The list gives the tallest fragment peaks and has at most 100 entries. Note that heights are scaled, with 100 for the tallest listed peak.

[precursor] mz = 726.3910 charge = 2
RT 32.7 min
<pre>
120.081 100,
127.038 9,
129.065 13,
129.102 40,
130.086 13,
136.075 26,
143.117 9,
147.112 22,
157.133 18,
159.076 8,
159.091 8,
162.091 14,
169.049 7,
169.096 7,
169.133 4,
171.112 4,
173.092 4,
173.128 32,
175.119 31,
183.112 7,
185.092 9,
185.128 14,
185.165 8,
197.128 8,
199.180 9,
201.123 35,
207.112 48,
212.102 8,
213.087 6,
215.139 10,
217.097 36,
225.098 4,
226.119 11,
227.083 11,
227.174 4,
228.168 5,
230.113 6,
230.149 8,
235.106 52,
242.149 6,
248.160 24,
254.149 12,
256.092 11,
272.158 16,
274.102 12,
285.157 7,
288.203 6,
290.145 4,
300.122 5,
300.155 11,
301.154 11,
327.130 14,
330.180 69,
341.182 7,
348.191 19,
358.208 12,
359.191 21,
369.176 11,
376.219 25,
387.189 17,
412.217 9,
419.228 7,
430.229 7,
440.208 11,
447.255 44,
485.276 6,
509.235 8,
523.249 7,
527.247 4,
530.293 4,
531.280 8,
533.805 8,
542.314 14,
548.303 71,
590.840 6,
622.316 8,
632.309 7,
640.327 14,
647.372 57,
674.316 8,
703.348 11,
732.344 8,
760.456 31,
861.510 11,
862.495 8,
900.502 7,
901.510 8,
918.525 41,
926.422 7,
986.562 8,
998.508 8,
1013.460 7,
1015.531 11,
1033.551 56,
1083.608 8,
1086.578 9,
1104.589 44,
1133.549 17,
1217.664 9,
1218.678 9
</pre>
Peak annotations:
mz,ion
147.112,y1 +K
248.160,y2 +T
376.219,y3 +Q
447.255,y4 +A
548.303,y5 +T
647.372,y6 +V
760.456,y7 +I
861.510,y8 +T
918.525,y9 +G
1033.551,y10 +D
1104.589,y11 +A
1217.664,y12 +L
235.106,b2 +FS
348.191,b3 +L
419.228,b4 +A
129.102,y1-H2O
130.086,y1-NH3
230.149,y2-H2O
358.208,y3-H2O
359.191,y3-NH3
430.229,y4-NH3
530.293,y5-H2O
531.280,y5-NH3
1015.531,y10-H2O
1086.578,y11-H2O
217.097,b2-H2O
330.180,b3-H2O
674.316,b7-H2O
207.112,a2
157.133,internal LA-CO
159.076,internal GT
173.092,internal TA
173.128,internal SL-CO
183.112,internal SL-H2O
185.128,internal LA
197.128,internal TI-H2O
201.123,internal SL
212.102,internal QT-H2O
215.139,internal TI
230.113,internal QT
254.149,internal SLA-H2O
256.092,internal DGT-H2O
272.158,internal SLA
274.102,internal DGT
300.155,internal LAD
387.189,internal SLAD
120.081,imm(F)
1218.678,y12 M+1
Sequences that fit:
#1 FSLADGTIVTAQTK - 99%
Chemical formula: C64H106N16O22 | Theoretical neutral mass: 1450.7668 Da | Intensity explained: 71% | Cleavages seen: 12 of 13 | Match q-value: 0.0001 | Protein: Nuclear receptor coactivator 3 (NCOA3, Q9Y6Q9) | Residues: 335-348

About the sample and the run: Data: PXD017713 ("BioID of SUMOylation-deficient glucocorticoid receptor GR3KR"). The analysed material came from Homo sapiens. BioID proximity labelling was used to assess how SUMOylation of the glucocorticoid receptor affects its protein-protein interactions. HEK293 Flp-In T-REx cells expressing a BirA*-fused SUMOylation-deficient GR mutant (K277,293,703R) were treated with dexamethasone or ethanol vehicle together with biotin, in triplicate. Proteins were proteolysed with trypsin. The instrument in this experiment was LTQ Orbitrap Elite; ions were fragmented by HCD.